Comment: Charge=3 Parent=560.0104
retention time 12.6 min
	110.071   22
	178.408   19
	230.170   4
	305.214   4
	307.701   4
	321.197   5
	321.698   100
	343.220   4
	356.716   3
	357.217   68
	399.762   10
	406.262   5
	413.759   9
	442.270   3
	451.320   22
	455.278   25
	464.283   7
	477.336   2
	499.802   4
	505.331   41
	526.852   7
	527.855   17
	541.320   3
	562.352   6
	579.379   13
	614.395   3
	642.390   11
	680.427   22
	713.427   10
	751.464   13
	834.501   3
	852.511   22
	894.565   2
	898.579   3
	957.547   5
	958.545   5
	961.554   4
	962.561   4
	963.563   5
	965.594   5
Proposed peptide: [TMTpro]-TVHAITATQK[TMTpro]
Estimated confidence: 0.99
Close rivals: n/a
Elemental formula: C62[13C]14H130N16[15N]4O21
Error: +1.4 ppm
Matched intensity: 80%
From protein: Glyceraldehyde-3-phosphate dehydrogenase (GAPDH, P04406)
Specificity: one end was not made by the enzyme
Order not fixed by the main ion series: none
Labelled peaks: 451.320 is y1 +K[TMTpro], 579.379 is y2 +Q, 680.427 is y3 +T, 751.464 is y4 +A, 852.511 is y5 +T, 965.594 is y6 +I, 406.262 is b1 +[TMTpro]-T, 505.331 is b2 +V, 642.390 is b3 +H, 321.698 is b3++, 713.427 is b4 +A, 357.217 is b4++, 413.759 is b5++ +I, 464.283 is b6++ +T, 499.802 is b7++ +A, 562.352 is y2-NH3, 834.501 is y5-H2O, 455.278 is b6-H2O++, 541.320 is b8-H2O++, 477.336 is a2, 614.395 is a3, 110.071 is immonium H, 305.214 is cleaved tag

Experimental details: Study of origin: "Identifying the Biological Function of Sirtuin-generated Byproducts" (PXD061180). The material is from Homo sapiens. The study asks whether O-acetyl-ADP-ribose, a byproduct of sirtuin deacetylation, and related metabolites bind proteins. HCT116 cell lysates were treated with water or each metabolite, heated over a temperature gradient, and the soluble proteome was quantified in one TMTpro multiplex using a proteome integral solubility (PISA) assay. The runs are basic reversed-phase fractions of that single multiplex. The digesting enzyme was trypsin. These are HCD spectra acquired on Orbitrap Fusion Lumos.